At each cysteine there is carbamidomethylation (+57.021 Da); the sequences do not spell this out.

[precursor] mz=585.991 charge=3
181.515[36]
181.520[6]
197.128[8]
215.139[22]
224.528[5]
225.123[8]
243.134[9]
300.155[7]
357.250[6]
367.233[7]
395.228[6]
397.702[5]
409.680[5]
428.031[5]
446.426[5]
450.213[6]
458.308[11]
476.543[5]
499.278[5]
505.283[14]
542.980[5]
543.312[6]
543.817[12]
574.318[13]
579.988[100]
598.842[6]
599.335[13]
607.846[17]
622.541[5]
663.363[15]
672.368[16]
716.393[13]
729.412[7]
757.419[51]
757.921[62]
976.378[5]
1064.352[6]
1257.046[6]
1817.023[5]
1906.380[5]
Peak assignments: 458.308 is y4, 716.393 is y6 +EE, 543.817 is y10++, 607.846 is y11++ +Q, 672.368 is y12++ +E, 757.419 is y14++ +GL, 505.283 is y14+++, 542.980 is y15+++ +L, 243.134 is b2 +EL, 300.155 is b3 +G, 598.842 is y11-H2O++, 599.335 is y11-NH3++, 663.363 is y12-H2O++, 225.123 is b2-H2O, 395.228 is b4-H2O, 215.139 is a2, 579.988 is p-H2O+++, 543.312 is y15+++ 13C, 757.921 is y14++ 13C
Putative peptide: ELGLEQGGKKEELVAR - very likely
Molecular formula: C75H130N22O26
Monoisotopic mass: 1754.9527 Da
Share of listed intensity explained: 72%
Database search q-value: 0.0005
Source protein: Uncharacterized protein (CHLRE_03g176100v5, A8IDY8)
Location: 21-36
Neutral mass: 1754.951 Da

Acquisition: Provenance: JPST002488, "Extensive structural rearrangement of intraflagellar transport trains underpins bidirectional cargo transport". In terms of species, the sample is from Chlamydomonas reinhardtii. Sample details: strain: CC-4422 (dhc1b-3, mt+); genotype: dhc1b-3 temperature-sensitive dynein-2 heavy chain mutant; material: cilia; treatment: 34 °C for 10 hours, in situ DSSO cross-linking; medium: Tris-acetate-phosphate (TAP); extract: DSSO cross-linked peptides, size exclusion chromatography fraction; fraction: SEC C4. Enzyme used for proteolysis: trypsin. Tandem mass spectra were obtained on Orbitrap Eclipse.